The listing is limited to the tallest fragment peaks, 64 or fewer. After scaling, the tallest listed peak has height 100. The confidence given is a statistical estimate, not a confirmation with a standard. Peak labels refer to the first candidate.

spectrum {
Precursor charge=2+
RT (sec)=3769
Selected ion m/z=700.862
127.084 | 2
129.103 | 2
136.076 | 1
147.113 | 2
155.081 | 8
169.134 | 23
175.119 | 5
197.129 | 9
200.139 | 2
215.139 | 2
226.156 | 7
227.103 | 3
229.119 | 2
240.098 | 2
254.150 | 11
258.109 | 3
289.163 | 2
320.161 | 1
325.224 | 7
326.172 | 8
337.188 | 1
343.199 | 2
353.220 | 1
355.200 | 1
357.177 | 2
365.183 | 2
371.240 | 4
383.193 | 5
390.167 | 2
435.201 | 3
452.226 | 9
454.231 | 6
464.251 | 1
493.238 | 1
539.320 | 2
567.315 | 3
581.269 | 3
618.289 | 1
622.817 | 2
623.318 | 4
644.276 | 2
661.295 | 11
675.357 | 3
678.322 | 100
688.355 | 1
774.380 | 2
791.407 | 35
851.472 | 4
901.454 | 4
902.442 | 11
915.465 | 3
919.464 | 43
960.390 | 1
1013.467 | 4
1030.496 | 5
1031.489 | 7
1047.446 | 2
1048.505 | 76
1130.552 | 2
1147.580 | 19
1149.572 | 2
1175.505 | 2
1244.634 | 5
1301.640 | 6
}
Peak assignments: 175.12 is y_1, 289.16 is y_2, 452.23 is y_3, 581.27 is y_4, 678.32 is y_5, 791.41 is y_6, 919.46 is y_7, 1048.51 is y_8, 1147.58 is y_9, 1244.63 is y_10, 622.82 is y_10 2+, 1301.64 is y_11, 254.15 is b_3, 353.22 is b_4, 435.20 is y_3-NH3, 661.30 is y_5-NH3, 774.38 is y_6-NH3, 901.45 is y_7-H2O, 902.44 is y_7-NH3, 1030.50 is y_8-H2O, 1031.49 is y_8-NH3, 1130.55 is y_9-NH3, 464.25 is b_5-H2O, 129.10 is a_2, 226.16 is a_3, 325.22 is a_4, 155.08 is int(GP), 169.13 is int(PV-CO), 197.13 is int(PV), 227.10 is int(PE), 229.12 is int(VE), 240.10 is int(EQ-H2O), 258.11 is int(EQ), 326.17 is int(PVE), 357.18 is int(VEQ), 383.19 is int(GPVE), 390.17 is int(PEY), 454.23 is int(PVEQ), 567.32 is int(PVEQL), 136.08 is Imm-Y
Candidate sequences:
1. VGPVEQLPEYNR 0.99
Modifications: none
Calculated monoisotopic mass: 1399.7096 Da
Cleavages seen: 11 of 11
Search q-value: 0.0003
Protein: Mitochondrial-processing peptidase subunit beta (g.26414, A0A1B6GLP2)
Protein positions: 452-463
Measured neutral mass: 1399.709 Da
Peptide ends: one end was not made by the enzyme

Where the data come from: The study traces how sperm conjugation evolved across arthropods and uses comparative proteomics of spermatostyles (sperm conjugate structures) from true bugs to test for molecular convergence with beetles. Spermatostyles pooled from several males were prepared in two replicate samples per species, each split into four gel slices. Sample details: organism: Cuerna striata; material: spermatostyles (pooled from several males); extract: SDS-PAGE gel slice, in-gel tryptic digest; fraction: gel slice 2. Proteolysis: trypsin. Source instrument: Orbitrap Fusion Lumos.